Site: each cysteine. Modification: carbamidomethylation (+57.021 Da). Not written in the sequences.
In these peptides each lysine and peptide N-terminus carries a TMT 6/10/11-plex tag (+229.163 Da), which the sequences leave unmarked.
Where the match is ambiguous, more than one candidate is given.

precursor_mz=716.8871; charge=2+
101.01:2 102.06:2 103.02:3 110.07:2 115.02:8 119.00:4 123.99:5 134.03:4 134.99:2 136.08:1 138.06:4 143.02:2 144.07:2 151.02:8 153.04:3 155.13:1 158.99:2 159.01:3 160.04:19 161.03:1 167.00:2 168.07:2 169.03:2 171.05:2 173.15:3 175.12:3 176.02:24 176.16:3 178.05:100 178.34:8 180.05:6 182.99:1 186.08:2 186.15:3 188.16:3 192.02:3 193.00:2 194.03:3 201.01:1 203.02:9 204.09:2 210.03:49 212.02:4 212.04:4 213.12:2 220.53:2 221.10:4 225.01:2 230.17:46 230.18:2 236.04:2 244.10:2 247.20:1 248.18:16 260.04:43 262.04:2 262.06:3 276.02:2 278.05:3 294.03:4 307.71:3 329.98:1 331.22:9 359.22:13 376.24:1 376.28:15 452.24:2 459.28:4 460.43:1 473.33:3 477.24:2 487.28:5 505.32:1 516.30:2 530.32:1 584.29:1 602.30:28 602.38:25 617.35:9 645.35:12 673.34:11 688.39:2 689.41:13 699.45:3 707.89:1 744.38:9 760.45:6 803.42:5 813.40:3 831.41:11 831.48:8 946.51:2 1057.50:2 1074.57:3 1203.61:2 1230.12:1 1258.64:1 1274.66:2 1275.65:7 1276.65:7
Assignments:
- 102.06: imm(E)
- 230.17: tag ion
- 331.22: a1
- 359.22: b1
- 376.28: y1
- 459.28: a2
- 487.28: b2
- 505.32: y2
- 584.29: b3-H2O
- 602.30: b3
- 602.38: y3
- 645.35: a4
- 673.34: b4
- 689.41: y4
- 707.89: parent-H2O²⁺
- 744.38: b5
- 760.45: y5
- 803.42: a6
- 813.40: b6-H2O
- 831.41: b6
- 831.48: y6
- 946.51: y7
- 1057.50: b8
- 1074.57: y8
Putative peptide: EQDAASPEK (prob. 99%)
Modifications: only the fixed ones
Calculated mass: 1431.7611 Da
Precursor error: -1.0 ppm
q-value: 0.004
Protein: Amyloid beta precursor like protein 1 (APLP1, P51693)
Observed mass: 1431.760 Da
Specificity: one end was not made by the enzyme
Order not shown by the fragments: none

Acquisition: The study's record names Homo sapiens and Rattus norvegicus. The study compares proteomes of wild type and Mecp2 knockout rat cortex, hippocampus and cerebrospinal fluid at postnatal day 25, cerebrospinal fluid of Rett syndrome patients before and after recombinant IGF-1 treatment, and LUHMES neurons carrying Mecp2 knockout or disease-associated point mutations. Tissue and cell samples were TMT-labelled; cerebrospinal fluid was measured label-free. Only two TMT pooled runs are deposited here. Digestion of the proteins employed trypsin. Data were collected with HCD fragmentation on Orbitrap Fusion Lumos.